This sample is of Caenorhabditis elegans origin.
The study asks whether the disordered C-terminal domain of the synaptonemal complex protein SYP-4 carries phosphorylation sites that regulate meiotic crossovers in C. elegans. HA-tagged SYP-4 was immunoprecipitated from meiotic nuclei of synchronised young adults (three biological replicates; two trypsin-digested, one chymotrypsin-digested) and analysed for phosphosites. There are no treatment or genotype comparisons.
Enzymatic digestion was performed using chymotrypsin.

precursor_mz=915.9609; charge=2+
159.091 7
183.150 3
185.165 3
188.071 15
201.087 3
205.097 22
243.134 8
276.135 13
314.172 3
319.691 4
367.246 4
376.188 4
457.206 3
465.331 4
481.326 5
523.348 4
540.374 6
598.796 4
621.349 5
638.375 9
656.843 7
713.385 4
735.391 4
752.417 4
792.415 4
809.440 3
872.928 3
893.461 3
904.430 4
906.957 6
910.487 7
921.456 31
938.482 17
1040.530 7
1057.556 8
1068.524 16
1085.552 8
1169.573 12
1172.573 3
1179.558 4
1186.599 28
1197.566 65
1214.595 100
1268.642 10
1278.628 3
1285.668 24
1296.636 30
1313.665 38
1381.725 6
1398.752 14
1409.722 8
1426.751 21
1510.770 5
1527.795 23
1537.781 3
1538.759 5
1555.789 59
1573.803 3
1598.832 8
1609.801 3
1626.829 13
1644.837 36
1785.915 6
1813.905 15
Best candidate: PIRRDNGEFEVIEAW, probability 95%
Molecular formula: C82H123N23O25
Monoisotopic mass: 1829.9060 Da
Explained intensity: 79%
From protein: Glutamate dehydrogenase (gdh-1, Q23621)
Peak labels:
  1214.595 b10
  1197.566 b10-NH3
  1555.789 b13
  1313.665 b11
  921.456 b8-NH3
  1296.636 b11-NH3
  1186.599 a10
  1285.668 a11
  1527.795 a13
  205.097 y1
  1426.751 b12
  938.482 b8
  1068.524 b9-NH3
  1398.752 a12
  276.135 y2
  1626.829 b14
  638.375 b5
  1409.722 b12-NH3
  243.134 internal-IE
  1598.832 a14
  1085.552 b9
  1057.556 a9
  159.091 Imm-W
  910.487 a8
  906.957 p-H2O^2
  621.349 b5-NH3
  1538.759 b13-NH3
  752.417 b6
  523.348 b4
  792.415 b7-NH3
  367.246 b3
  376.188 internal-FEV
  598.796 b10-H2O^2
  735.391 b6-NH3
  183.150 a2
  314.172 internal-IEA
  201.087 internal-EA
  1609.801 b14-NH3
  1537.781 b13-H2O
  809.440 b7